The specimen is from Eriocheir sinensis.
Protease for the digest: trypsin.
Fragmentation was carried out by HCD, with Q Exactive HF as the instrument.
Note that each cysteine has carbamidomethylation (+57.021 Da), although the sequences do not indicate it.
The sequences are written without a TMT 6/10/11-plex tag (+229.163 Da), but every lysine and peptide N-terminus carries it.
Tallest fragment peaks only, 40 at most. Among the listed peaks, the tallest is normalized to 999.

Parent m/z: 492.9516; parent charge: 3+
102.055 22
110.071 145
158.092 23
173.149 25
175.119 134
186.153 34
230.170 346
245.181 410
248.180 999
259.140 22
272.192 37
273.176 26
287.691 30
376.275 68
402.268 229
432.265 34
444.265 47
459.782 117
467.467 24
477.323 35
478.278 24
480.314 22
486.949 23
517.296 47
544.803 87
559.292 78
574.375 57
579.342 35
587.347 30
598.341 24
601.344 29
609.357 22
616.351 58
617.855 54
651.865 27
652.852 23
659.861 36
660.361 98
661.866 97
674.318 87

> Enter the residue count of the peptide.
The peptide is 9 residues long.

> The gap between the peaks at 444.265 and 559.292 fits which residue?
Taking the difference yields 115.027, in agreement with aspartate (D), residue mass 115.027.

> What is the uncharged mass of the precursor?
M = (m/z − 1.00728) × 3 = 1475.833 Da.

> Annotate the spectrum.
230.170 → whole tag
402.268 → y5^2
175.119 → y1
459.782 → y6^2
544.803 → b6^2
674.318 → b4
559.292 → b3
444.265 → b2
517.296 → y7^2
601.344 → b7^2
651.865 → b8^2
158.092 → y1-NH3
486.949 → prec-H2O^3
259.140 → y2-NH3

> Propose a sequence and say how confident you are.
VDDN[+0.9840]GKITR - 99%